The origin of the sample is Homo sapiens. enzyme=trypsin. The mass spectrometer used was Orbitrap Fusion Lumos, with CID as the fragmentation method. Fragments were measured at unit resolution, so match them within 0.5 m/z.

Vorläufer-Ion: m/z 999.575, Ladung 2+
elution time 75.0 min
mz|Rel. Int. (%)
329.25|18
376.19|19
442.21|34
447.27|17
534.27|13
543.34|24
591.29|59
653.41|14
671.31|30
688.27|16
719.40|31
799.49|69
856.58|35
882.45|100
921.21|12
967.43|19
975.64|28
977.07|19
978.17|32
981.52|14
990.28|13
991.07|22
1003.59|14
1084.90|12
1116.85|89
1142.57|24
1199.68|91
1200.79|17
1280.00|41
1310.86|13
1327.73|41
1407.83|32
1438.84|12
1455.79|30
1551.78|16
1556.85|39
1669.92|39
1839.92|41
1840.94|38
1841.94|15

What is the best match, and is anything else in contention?
(tmt)-VLTQQGFIYQGSAK(tmt) 99%

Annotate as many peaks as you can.
y6 882.45
y9 1199.68
b8 1116.85
b5 799.49
y4 591.29
y10 1327.73
y13 1669.92
y12 1556.85
b6 856.58
b2 442.21
b10 1407.83
y5 719.40
y11 1455.79
b4 671.31
a7 975.64
b3 543.34
y8 1142.57
y1 376.19
b1 329.25
y2 447.27
y9 isotope 1200.79
b12 1551.78
b4-H2O 653.41
b7 1003.59
y3 534.27
y11-NH3 1438.84

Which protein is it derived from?
Protein-glutamine gamma-glutamyltransferase 2 (TGM2, P21980), residues 160 to 173.

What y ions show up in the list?
y1, y2, y3, y4, y5, y6, y8, y9, y10, y11, y12 and y13.

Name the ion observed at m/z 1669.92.
The ion observed at m/z 1669.92 is y13. It represents the last 13 residues (LTQQGFIYQGSAK), charge 1+.

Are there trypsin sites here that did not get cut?
No.